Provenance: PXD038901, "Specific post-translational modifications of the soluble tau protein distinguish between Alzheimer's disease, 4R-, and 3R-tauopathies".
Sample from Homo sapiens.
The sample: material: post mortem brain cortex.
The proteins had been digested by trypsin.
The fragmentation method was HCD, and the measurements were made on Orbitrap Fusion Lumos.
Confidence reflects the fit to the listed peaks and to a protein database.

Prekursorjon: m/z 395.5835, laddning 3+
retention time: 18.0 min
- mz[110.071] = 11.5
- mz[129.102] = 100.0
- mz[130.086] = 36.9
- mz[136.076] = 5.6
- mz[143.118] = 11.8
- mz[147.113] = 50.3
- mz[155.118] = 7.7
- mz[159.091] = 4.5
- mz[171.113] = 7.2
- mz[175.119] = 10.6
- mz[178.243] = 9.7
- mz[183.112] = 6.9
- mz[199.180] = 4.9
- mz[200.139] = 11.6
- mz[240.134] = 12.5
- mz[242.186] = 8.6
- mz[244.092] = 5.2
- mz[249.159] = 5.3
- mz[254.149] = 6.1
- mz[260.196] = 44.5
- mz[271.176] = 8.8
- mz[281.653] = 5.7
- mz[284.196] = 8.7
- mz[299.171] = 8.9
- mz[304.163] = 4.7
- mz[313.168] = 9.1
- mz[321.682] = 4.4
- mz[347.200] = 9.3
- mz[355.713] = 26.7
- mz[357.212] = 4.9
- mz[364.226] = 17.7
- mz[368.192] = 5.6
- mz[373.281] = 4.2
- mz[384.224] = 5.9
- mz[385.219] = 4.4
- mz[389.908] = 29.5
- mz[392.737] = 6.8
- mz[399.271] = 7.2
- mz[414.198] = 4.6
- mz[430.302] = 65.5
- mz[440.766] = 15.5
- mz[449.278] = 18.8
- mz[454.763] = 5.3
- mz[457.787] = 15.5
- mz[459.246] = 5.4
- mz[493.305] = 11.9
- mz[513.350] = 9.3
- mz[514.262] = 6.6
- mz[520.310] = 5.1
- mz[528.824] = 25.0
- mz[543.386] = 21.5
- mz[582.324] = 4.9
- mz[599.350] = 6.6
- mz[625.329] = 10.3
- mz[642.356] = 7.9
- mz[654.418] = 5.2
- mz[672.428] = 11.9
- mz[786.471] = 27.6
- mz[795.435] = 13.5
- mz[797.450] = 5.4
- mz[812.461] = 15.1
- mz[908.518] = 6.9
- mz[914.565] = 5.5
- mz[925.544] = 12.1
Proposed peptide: KAAKNEIGILK - 99%
Calculated monoisotopic mass: 1183.7289 Da
Error: -0.2 ppm
Explained intensity: 75%
Bond coverage: 10 of 10
Taxon: Homo sapiens
Peak assignments: 129.102 is y1-H2O, 130.086 is y1-NH3, 143.118 is int IG-CO, 147.113 is y1, 171.113 is int IG, 183.112 is b2-NH3, 200.139 is b2, 242.186 is y2-H2O, 244.092 is int NE, 254.149 is b3-NH3, 260.196 is y2, 271.176 is b3, 284.196 is int IGI, 313.168 is b6-NH3^2, 321.682 is b6^2, 373.281 is y3, 385.219 is int AAKN, 389.908 is parent-NH3^3, 399.271 is b4, 414.198 is int NEIG, 430.302 is y4, 449.278 is y8-NH3^2, 454.763 is b9-NH3^2, 457.787 is y8^2, 493.305 is y9^2, 520.310 is y10-NH3^2, 528.824 is y10^2, 543.386 is y5, 625.329 is b6-NH3, 642.356 is b6, 654.418 is y6-H2O, 672.428 is y6, 786.471 is y7, 795.435 is b8-NH3, 812.461 is b8, 908.518 is b9-NH3, 914.565 is y8, 925.544 is b9